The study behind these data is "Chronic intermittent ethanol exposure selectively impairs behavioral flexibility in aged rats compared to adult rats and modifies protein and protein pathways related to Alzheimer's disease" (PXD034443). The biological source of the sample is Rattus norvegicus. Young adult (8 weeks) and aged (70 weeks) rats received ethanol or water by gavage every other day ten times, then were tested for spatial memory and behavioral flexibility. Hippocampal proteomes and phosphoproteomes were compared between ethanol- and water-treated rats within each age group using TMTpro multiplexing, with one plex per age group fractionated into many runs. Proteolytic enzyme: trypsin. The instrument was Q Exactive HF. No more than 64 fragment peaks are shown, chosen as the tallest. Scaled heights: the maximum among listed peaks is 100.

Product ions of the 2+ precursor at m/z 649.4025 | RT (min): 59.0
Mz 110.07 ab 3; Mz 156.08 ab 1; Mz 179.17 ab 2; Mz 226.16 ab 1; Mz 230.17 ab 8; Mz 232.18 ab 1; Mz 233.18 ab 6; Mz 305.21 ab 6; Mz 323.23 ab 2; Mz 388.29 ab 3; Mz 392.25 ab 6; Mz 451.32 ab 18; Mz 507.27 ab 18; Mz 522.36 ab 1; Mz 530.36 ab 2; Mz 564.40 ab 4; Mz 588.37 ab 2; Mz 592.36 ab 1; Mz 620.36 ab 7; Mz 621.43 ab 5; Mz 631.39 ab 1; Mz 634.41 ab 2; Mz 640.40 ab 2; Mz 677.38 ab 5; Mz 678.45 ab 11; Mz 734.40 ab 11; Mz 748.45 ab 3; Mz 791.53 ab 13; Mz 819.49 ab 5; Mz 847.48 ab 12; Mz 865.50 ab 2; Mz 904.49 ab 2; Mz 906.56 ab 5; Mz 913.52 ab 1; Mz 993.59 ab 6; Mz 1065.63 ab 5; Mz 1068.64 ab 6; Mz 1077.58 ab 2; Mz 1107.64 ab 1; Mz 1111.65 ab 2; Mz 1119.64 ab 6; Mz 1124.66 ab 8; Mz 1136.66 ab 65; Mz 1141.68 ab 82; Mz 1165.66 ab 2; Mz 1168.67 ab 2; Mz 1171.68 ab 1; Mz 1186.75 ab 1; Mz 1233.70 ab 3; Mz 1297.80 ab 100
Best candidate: [+304.2071]-SDLGGIK[+304.2071]
Assignment confidence: 0.99
Next best: none
Explained intensity: 49%
Protein match: Cathepsin D (Ctsd, P24268)
Location: 162-168
Protein's organism: Rattus norvegicus
Observed mass: 1296.790 Da
Residues whose order the peaks leave open: none
Fragment matches:
- 1297.80: parent
- 451.32: y(1)
- 507.27: b(2)
- 791.53: y(5)
- 847.48: b(6)
- 678.45: y(4)
- 734.40: b(5)
- 620.36: b(3)
- 305.21: cleaved tag
- 392.25: b(1)
- 621.43: y(3)
- 819.49: a(6)
- 677.38: b(4)
- 906.56: y(6)
- 564.40: y(2)
- 640.40: parent-H2O^2+
- 592.36: a(3)